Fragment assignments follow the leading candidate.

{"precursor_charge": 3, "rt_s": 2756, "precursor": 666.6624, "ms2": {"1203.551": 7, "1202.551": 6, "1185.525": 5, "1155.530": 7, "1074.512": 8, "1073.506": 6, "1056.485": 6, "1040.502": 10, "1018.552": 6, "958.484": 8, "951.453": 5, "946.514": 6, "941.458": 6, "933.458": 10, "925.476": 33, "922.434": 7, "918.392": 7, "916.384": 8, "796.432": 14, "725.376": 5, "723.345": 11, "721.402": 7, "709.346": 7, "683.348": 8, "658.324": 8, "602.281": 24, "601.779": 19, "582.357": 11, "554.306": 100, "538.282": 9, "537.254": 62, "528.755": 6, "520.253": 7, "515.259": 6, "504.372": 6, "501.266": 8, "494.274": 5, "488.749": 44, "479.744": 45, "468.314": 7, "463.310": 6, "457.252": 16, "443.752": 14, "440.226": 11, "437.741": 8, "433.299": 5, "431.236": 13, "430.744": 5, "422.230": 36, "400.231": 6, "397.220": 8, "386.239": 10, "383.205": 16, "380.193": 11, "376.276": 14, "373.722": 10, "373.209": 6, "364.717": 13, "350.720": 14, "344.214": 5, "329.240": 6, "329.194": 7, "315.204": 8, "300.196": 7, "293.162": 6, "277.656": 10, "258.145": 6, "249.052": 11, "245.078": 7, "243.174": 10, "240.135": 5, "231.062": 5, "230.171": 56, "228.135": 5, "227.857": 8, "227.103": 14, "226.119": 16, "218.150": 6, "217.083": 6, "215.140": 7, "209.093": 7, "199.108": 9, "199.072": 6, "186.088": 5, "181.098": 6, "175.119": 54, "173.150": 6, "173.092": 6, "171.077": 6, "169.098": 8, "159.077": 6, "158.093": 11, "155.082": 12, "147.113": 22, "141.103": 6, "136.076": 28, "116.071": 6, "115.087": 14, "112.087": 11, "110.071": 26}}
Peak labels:
y1 +R 175.119
y3 +PQ 400.231
y4 +G 457.252
y5 +P 554.306
y5++ 277.656
y6 +E 683.348
y7 +L 796.432
y8 +E 925.476
y9 +D 1040.502
y10 +D 1155.530
b1 +(+229.16)-V 329.240
b2++ +R 243.174
b3++ +N 300.196
b4++ +E 364.717
b5++ +D 422.230
b6 +D 958.484
b6++ 479.744
b7 +D 1073.506
b7++ 537.254
b8 +E 1202.551
b8++ 601.779
b9++ +L 658.324
y1-NH3 158.093
y3-NH3 383.205
y4-NH3 440.226
b2-NH3 468.314
b3-NH3 582.357
b6-NH3 941.458
b7-NH3 1056.485
b8-NH3 1185.525
internal PG 155.082
internal EP-CO 199.108
internal EP-H2O 209.093
internal ED-CO 217.083
internal PQ 226.119
internal EP 227.103
internal DD 231.062
internal ED 245.078
internal PGPQ 380.193
immonium R-NH3 112.087
whole tag 230.171
b8++ isotope 602.281
b7 isotope 1074.512
b8 isotope 1203.551
Putative IDs:
1) (+229.16)-VRNEDDDELEPGPQR - very high, 99%
Mods: a TMT 6/10/11-plex tag on the N-terminus
Error: +0.0 ppm
Intensity explained: 60%
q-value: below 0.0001
Protein: RNA-binding protein 8A (tsu, Q9V535)
Residues: 54-68
Species: Drosophila melanogaster
Measured neutral mass: 1996.965 Da
Order not fixed by the main ion series: P13-Q14

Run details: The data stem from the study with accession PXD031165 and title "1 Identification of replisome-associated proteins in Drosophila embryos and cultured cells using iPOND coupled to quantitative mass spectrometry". Sample from Drosophila melanogaster. EdU pulse (about 10 min) or thymidine chase (30 min), formaldehyde fixation, click biotinylation, streptavidin capture; trypsin digestion, TMT10plex labelling, MudPIT LC-MS/MS on Exploris 480 (embryos) or Q Exactive HF (S2 cells), Proteome Discoverer search results. Sample conditions: extract: iPOND streptavidin pull-down of EdU-labelled nascent chromatin; multiplexed conditions: EdU pulse and thymidine chase replicates. Proteins were subjected to digestion with trypsin. The experiment used HCD for fragmentation.